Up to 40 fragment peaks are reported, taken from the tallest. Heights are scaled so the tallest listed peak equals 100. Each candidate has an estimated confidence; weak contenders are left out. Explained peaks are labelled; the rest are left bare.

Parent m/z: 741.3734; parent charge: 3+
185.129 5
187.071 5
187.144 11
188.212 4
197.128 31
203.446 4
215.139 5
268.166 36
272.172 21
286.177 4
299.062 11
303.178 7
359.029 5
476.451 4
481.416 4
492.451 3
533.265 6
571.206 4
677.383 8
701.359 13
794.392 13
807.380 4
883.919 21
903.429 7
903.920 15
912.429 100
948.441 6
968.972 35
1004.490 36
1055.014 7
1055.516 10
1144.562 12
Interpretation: not identified

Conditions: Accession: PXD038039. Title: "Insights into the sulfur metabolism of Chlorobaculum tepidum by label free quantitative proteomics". Taxonomy: Chlorobaculum tepidum TLS. Sample details: material: extracellular sulfur globules; time: 40 hours post incubation. Protease: trypsin. How were the ions fragmented? By HCD.